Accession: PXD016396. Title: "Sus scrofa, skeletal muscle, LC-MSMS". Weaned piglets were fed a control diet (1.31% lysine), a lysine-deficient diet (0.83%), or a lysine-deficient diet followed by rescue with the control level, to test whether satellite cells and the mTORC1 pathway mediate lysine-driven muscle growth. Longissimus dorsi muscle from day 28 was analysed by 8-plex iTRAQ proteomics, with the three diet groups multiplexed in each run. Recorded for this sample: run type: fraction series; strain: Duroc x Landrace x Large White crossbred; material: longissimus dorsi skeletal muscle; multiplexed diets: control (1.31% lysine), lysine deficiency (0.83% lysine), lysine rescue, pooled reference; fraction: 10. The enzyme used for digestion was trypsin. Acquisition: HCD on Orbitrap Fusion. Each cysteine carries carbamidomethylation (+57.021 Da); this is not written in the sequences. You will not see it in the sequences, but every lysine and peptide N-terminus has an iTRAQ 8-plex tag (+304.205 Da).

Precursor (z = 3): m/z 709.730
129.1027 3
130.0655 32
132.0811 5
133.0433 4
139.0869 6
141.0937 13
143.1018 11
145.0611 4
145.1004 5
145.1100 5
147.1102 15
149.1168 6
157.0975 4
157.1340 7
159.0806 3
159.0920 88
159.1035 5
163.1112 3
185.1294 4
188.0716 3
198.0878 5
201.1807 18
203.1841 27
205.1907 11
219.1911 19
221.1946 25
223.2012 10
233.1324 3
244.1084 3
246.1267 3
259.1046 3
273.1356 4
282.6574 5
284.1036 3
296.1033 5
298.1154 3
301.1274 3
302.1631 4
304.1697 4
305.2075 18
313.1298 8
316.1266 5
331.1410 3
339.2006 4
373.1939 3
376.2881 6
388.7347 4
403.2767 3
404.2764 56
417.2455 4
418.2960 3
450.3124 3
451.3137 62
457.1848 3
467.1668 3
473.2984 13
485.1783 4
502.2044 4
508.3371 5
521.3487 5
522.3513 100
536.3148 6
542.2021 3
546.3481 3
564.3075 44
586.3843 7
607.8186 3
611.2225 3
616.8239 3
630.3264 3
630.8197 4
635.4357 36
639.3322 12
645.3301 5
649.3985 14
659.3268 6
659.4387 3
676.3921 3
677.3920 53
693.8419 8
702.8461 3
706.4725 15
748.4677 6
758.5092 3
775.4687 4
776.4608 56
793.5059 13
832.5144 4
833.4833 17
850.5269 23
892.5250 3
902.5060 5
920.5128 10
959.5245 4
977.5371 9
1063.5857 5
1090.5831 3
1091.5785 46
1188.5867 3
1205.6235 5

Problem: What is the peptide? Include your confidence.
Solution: VCIVGSGNWGSAIAK (confidence 0.99)

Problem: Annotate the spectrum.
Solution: 129.1027 int(VG-CO), 133.0433 imm C(cam), 145.0611 int(GS), 157.0975 int(VG), 157.1340 int(AI-CO), 159.0920 imm W, 185.1294 int(AI), 244.1084 int(WG), 259.1046 int(SGN), 273.1356 int(NW-CO), 301.1274 int(NW), 313.1298 int(WGS-H2O), 331.1410 int(WGS), 376.2881 a1, 404.2764 b1, 451.3137 y1, 522.3513 y2, 536.3148 a2, 564.3075 b2, 635.4357 y3, 639.3322 y10-NH3^2+, 649.3985 a3, 677.3920 b3, 706.4725 y4, 748.4677 a4, 776.4608 b4, 793.5059 y5, 832.5144 y6-H2O, 833.4833 b5, 850.5269 y6, 902.5060 b6-H2O, 920.5128 b6, 959.5245 b7-H2O, 977.5371 b7, 1063.5857 a8, 1091.5785 b8

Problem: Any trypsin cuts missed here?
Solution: No.

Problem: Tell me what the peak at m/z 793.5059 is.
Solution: Peak m/z 793.5059 -> y5: the last 5 residues (SAIAK), charge 1+.